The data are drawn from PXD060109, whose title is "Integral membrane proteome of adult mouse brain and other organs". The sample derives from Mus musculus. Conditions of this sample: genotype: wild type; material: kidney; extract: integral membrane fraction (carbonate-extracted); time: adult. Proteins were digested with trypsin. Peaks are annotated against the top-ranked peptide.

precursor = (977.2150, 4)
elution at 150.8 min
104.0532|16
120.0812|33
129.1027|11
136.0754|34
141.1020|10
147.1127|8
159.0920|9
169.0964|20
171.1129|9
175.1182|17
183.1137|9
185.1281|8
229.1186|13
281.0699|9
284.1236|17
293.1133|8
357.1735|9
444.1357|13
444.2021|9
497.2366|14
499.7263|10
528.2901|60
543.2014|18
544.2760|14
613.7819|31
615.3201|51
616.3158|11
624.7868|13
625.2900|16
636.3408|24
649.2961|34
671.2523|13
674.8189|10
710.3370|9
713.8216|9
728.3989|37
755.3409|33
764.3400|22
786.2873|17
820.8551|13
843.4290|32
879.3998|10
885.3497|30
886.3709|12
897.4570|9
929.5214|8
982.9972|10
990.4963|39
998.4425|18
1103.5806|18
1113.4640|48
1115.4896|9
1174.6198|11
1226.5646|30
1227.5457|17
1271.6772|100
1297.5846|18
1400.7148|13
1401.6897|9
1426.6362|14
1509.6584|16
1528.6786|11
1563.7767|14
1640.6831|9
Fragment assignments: 175.1182 = y1 +R | 528.2901 = y4 +PQQ | 615.3201 = y5 +S | 728.3989 = y6 +L | 843.4290 = y7 +D | 990.4963 = y8 +F | 1103.5806 = y9 +L | 1174.6198 = y10 +A | 1271.6772 = y11 +P | 636.3408 = y11 2+ | 1400.7148 = y12 +E | 1563.7767 = y13 +Y | 281.0699 = b2 +C(pyrocam)H | 444.1357 = b3 +Y | 543.2014 = b4 +V | 671.2523 = b6 +GA | 786.2873 = b7 +D | 885.3497 = b8 +V | 998.4425 = b9 +L | 499.7263 = b9 2+ | 1113.4640 = b10 +D | 1226.5646 = b11 +L | 613.7819 = b11 2+ | 1297.5846 = b12 +A | 649.2961 = b12 2+ | 1426.6362 = b13 +E | 713.8216 = b13 2+ | 764.3400 = b14 2+ +T | 879.3998 = b16 2+ +MV | 1509.6584 = b14-H2O | 755.3409 = b14-H2O 2+ | 1640.6831 = b15-H2O | 820.8551 = b15-H2O 2+ | 141.1020 = PA-CO internal | 169.0964 = PA internal | 171.1129 = VA internal | 185.1281 = LA internal | 229.1186 = LD internal | 293.1133 = YE internal | 357.1735 = ADGL internal | 544.2760 = PALFD internal | 104.0532 = M immonium | 120.0812 = F immonium | 136.0754 = Y immonium
Potential peptides:
1. C(pyrocam)HYVGADVLDLAETMVASADGLAYEPALFDLSPQQR (prob. 75%)
Observed mass: 3904.831 Da